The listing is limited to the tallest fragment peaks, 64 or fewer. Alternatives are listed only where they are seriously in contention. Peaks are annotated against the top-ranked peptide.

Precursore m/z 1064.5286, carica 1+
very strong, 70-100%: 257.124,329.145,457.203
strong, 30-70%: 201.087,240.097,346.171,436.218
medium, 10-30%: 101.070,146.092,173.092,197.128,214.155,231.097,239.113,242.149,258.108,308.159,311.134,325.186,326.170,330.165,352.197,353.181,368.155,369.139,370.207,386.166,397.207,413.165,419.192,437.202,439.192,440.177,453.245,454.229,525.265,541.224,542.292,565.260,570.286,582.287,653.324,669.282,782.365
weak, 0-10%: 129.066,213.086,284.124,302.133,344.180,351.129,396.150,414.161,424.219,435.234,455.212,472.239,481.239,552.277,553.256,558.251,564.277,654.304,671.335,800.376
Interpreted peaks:
mz,ion
201.087,b2+ +AE
329.145,b3+ +Q
457.203,b4+ +Q
570.286,b5+ +I
671.335,b6+ +T
800.376,b7+ +E
439.192,b4-H2O+
440.177,b4-NH3+
552.277,b5-H2O+
553.256,b5-NH3+
653.324,b6-H2O+
654.304,b6-NH3+
782.365,b7-H2O+
173.092,a2+
542.292,a5+
326.170,int. ITE-H2O
330.165,int. TEV
344.180,int. ITE
368.155,int. EQQ-H2O
370.207,int. QQI
386.166,int. EQQ
472.239,int. QITE
101.070,Imm-Q
Top hit: AEQQITEVF (99%)
Chemical formula: C47H73N11O17 | Theoretical neutral mass: 1063.5186 Da | Share of listed intensity explained: 41% | Source protein: Proliferation marker protein Ki-67 (MKI67, P46013) | Taxon: Homo sapiens | Observed mass: 1063.521 Da

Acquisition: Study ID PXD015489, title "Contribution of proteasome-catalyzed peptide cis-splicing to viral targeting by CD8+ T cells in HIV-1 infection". Source organism: Homo sapiens. The sample: strain: C8166; material: T cell line cells; treatment: uninfected; extract: HLA class I-bound peptides (W6/32 immunoprecipitation). No protease was added before measurement. Instrument of acquisition: Orbitrap Fusion Lumos.